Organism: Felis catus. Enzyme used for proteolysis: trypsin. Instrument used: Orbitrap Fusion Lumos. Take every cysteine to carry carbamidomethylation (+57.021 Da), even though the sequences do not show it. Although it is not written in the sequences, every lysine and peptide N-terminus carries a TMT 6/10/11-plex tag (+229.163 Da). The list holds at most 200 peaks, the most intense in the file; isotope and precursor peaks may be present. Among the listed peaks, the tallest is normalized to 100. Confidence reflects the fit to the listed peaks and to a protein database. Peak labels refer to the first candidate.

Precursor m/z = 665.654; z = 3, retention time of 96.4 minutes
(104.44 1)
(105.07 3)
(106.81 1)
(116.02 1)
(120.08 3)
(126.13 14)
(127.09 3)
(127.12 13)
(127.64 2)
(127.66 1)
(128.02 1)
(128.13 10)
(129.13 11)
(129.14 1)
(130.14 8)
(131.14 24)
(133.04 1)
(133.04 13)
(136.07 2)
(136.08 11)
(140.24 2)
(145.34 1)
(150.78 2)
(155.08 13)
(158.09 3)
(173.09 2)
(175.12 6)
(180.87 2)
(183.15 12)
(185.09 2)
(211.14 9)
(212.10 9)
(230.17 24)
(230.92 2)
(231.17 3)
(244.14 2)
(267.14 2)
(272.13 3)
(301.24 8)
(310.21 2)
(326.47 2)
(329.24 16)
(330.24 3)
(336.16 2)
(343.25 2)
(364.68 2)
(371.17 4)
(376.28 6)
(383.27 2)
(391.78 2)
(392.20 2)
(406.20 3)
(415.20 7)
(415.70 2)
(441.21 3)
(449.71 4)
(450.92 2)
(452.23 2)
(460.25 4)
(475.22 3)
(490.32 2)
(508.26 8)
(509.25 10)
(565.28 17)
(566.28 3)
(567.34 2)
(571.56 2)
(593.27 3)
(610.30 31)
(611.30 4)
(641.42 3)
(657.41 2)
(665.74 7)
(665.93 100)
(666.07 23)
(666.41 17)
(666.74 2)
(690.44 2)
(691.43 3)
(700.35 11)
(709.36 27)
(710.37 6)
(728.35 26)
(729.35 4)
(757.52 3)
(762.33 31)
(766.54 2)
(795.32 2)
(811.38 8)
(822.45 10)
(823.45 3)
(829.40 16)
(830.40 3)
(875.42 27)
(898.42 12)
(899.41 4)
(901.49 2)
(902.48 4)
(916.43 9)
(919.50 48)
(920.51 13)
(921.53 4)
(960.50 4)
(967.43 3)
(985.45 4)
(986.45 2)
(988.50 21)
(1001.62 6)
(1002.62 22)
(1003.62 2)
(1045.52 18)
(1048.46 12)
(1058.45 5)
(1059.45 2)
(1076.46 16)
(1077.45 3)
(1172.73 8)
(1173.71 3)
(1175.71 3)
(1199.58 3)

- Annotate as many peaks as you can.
  reporter ion: 126.13
reporter ion: 127.12
reporter ion: 128.13
reporter ion: 129.13
reporter ion: 129.14
reporter ion: 130.14
reporter ion: 131.14
imm. C(cam): 133.04
imm. Y: 136.08
y1-NH3: 158.09
y1: 175.12
int. PL-CO: 183.15
int. PL: 211.14
tag ion: 230.17
tag ion iso1: 231.17
y2-NH3: 272.13
int. PLV: 310.21
int. CPL: 371.17
y3: 452.23
y8++: 460.25
b2: 508.26
y4: 509.25
b3: 565.28
b3 iso1: 566.28
y5-NH3: 593.27
y5: 610.30
y5 iso1: 611.30
a4: 700.35
y6: 709.36
y6 iso1: 710.37
b4: 728.35
b4 iso1: 729.35
b5-H2O: 811.38
y7: 822.45
y7 iso1: 823.45
b5: 829.40
b5 iso1: 830.40
b6-H2O: 898.42
b6-H2O iso1: 899.41
y8-H2O: 901.49
b6: 916.43
y8: 919.50
y8 iso1: 920.51
a7: 1048.46
b7-H2O: 1058.45
b7-H2O iso1: 1059.45
b7: 1076.46
b7 iso1: 1077.45

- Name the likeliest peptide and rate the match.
  YDGYTSCPLVTGYNR
Reliability: 99%

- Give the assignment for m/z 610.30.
  The peak at m/z 610.30 is assigned to y5, which represents the last 5 residues (TGYNR), charge 1+.

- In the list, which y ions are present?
  y1, y3, y4, y5, y6, y7 and y8.

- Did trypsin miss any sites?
  None were missed.